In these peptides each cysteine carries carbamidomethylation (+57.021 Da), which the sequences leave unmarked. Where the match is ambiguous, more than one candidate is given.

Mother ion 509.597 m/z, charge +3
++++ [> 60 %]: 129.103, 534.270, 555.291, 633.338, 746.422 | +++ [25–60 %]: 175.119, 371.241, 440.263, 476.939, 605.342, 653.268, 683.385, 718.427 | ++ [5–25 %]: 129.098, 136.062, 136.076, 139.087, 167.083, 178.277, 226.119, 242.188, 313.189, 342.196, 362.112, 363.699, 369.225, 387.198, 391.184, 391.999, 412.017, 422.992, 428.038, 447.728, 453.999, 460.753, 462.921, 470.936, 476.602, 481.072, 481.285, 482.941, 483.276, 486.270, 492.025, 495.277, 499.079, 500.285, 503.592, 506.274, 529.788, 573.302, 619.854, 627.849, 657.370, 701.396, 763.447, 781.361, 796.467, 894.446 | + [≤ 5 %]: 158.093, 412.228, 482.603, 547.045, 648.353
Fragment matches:
175.12 y(1)
371.24 y(3)
653.27 y(5)
781.36 y(6)
391.18 y(6)++
894.45 y(7)
447.73 y(7)++
387.20 b(3)
534.27 b(4)
633.34 b(5)
746.42 b(6)
495.28 b(8)++
158.09 y(1)-NH3
440.26 y(4)-H3PO4
555.29 y(5)-H3PO4
683.39 y(6)-H3PO4
342.20 y(6)-H3PO4++
796.47 y(7)-H3PO4
486.27 b(8)-H2O++
529.79 b(9)-H3PO4++
627.85 b(11)-H3PO4++
506.27 a(4)
605.34 a(5)
718.43 a(6)
476.94 p-H3PO4+++
503.59 p-H2O+++
242.19 int. LK
Best hit: RETFVLKDS(ph)PVR (99%)
Monoisotopic mass: 1525.7654 Da; Matched intensity: 67%; Neutral mass: 1525.769 Da; Order not shown by the fragments: R1-T3, P10-V11

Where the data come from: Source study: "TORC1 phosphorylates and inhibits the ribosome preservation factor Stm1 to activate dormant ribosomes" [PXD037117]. Species in the dataset: Saccharomyces cerevisiae and Homo sapiens. The sample: extract: phosphopeptides (Fe(III)-IMAC enrichment). Run on Orbitrap Fusion Lumos.